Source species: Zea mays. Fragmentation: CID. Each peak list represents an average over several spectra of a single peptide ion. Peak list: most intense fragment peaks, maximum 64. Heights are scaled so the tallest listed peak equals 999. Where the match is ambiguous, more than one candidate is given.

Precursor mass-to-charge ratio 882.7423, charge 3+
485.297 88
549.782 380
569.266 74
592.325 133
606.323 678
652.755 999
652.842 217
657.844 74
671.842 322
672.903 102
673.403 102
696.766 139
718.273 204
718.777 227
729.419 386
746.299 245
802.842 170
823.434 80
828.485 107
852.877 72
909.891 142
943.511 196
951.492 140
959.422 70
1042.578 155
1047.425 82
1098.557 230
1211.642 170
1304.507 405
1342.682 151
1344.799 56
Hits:
1. FPVGSHVVGAFIMPC[+57.0215]GNC[+57.0215]FYC[+57.0215]VK 90%
PTMs: carbamidomethylation on C15, carbamidomethylation on C18 and carbamidomethylation on C21
Formula: C120H176N30O30S4
Share of listed intensity explained: 63%
Bond coverage: 7 of 22
Peak annotations: 549.782 [b11++]; 569.266 [y4]; 606.323 [b12++]; 652.755 [y10++]; 671.842 [b13++]; 718.273 [y11++]; 718.777 [y11++ isotope]; 823.434 [b8]; 951.492 [b10]; 1047.425 [y8]; 1098.557 [b11]; 1211.642 [b12]; 1304.507 [y10]; 1342.682 [b13]